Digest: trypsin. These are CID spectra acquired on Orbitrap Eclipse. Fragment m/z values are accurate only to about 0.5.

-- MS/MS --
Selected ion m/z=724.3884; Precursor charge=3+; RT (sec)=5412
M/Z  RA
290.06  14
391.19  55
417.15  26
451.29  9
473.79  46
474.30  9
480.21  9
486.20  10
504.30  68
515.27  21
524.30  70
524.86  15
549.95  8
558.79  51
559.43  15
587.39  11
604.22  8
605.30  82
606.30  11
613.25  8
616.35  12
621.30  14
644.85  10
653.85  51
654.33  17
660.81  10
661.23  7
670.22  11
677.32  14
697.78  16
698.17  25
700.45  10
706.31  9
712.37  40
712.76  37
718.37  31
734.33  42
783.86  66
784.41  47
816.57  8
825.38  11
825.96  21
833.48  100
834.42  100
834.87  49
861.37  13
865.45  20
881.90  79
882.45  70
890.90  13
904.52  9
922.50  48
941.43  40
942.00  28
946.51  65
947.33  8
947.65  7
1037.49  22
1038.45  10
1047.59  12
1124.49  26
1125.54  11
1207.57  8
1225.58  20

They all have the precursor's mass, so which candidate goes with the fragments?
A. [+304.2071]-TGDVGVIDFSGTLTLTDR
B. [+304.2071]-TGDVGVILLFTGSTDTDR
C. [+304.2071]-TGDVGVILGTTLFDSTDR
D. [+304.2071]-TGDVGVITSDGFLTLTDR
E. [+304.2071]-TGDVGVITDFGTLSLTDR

Option D. Matched b and y ion counts: 12 for A, 9 for B, 9 for C, 17 for D and 12 for E.

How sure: 0.99
Labelled peaks: y2 at 290.06, y3 at 391.19, y4 at 504.30, y5 at 605.30, y6 at 718.37, y7 at 865.45, y8 at 922.50, y9 at 1037.49, y10 at 1124.49, y11 at 1225.58, y11++ at 613.25, y12++ at 670.22, b4 at 677.32, b5 at 734.33, b6 at 833.48, b7 at 946.51, b8 at 1047.59, b11++ at 653.85, b13++ at 783.86, b14++ at 834.42, b15++ at 890.90, b16++ at 941.43, y4-H2O at 486.20, y6-H2O at 700.45, y8-H2O at 904.52, y11-H2O at 1207.57, y12-H2O++ at 660.81, b9-H2O++ at 558.79, b10-H2O++ at 616.35, b11-H2O++ at 644.85, b14-H2O++ at 825.38, y5 iso1 at 606.30, b7 iso1 at 947.33, y9 iso1 at 1038.45, y10 iso1 at 1125.54